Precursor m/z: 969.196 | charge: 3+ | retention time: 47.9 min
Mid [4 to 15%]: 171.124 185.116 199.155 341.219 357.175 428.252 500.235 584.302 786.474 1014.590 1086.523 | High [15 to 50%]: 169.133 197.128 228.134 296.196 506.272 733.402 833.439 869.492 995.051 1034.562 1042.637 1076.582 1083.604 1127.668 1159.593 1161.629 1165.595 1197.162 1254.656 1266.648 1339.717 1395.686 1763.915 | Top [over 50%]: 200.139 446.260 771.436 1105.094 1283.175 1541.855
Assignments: 446.260 -> y4; 786.474 -> y8; 1014.590 -> y10; 1127.668 -> y11; 995.051 -> y19 2+; 1076.582 -> y20 2+; 1105.094 -> y21 2+; 1161.629 -> y22 2+; 1197.162 -> y23 2+; 1254.656 -> y24 2+; 1283.175 -> y25 2+; 1339.717 -> y26 2+; 228.134 -> b2; 341.219 -> b3; 584.302 -> b6; 428.252 -> y4-H2O; 200.139 -> a2; 169.133 -> VP-CO internal; 197.128 -> VP internal; 357.175 -> LGDA internal
Top hit: NILGDALGYGPQLSEHIILDAGLVPTTK
Confidence: good, 90%
Modifications: none | Formula: C131H213N33O41 | Calculated monoisotopic mass: 2904.5597 Da | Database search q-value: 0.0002 | Residues the ladder does not order: N1-I2, G10-I17, L19-D20, A21-V24, P25-K28
Apparently also in the isolation window: GLGSLLETMSLTGAVPSFR/2 at m/z 968.51, with 506.272 -> y4; 733.402 -> y7; 1034.562 -> y10; 1165.595 -> y11; 1266.648 -> y12; 1395.686 -> y13

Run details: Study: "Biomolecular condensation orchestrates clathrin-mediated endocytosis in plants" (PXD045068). Species sampled: Arabidopsis thaliana. Recorded for this sample: strain: PSB-D; material: cell suspension culture. The digesting enzyme was trypsin. Acquisition instrument: Q Exactive.